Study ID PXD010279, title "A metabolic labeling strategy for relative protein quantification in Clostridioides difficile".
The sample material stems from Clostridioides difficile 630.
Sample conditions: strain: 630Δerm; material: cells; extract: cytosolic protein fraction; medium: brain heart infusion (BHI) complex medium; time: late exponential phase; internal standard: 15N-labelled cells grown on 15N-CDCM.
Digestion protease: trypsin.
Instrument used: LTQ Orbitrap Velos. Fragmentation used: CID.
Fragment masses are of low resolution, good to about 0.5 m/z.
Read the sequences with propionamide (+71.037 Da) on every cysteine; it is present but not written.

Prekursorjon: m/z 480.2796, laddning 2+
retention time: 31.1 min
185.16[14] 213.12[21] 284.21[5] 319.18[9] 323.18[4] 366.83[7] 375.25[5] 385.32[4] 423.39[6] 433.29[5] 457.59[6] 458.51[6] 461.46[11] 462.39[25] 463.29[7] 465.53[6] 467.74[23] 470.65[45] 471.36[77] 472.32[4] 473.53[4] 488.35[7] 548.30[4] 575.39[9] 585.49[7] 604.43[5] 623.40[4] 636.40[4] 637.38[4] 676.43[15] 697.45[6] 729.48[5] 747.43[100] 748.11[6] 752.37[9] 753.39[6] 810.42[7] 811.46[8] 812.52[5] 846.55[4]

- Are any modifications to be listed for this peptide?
  No, none to report.

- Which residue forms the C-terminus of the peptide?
  Arginine, symbol R.

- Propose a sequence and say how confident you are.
  IVATSLEAR
Probability: 0.99
Close rivals: nothing close

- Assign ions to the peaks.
  y7 747.43, precursor-H2O^2 471.36, b2 213.12, y6 676.43, a2 185.16, y5 575.39, y4 488.35, b6 585.49, y3 375.25, y7-H2O 729.48, b3 284.21, b4 385.32, y8 846.55

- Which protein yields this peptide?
  CO-methylating acetyl-CoA synthase (CD630_07280, Q189S5), residues 278 to 286.

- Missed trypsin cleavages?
  None present.

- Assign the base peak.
  The ion observed at m/z 747.43 is y7. It represents the last 7 residues (ATSLEAR), charge 1+.